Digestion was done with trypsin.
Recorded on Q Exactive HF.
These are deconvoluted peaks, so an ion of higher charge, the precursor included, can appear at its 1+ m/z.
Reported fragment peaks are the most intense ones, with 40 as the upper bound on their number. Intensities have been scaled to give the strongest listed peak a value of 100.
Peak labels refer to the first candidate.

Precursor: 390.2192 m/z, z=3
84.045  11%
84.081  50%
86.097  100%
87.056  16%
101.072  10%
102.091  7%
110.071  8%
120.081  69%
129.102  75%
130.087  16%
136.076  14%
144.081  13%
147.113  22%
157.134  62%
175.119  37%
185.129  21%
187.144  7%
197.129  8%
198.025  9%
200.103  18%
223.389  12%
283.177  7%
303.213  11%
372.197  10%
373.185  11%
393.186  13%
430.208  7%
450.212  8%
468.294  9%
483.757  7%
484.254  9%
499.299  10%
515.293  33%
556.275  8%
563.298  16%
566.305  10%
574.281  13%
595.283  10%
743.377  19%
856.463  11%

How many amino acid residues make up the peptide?
The peptide has 10 residues.

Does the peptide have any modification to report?
Negative.

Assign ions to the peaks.
y1 +K = 147.113 | y2 +R = 303.213 | y4 +PD = 515.293 | y6 +NN = 743.377 | y6²⁺ = 372.197 | y7 +L = 856.463 | b2 +LA = 185.129 | y1-H2O = 129.102 | y1-NH3 = 130.087 | y8-H2O²⁺ = 483.757 | y8-NH3²⁺ = 484.254 | a2 = 157.134 | imm Q-NH3 = 84.045 | imm K-NH3 = 84.081 | imm L/I = 86.097 | imm N = 87.056 | imm Q = 101.072

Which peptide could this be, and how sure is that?
- LAQLNNPDRK	confident

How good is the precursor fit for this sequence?
A theoretical m/z of 390.2193 puts the error at -0.2 ppm.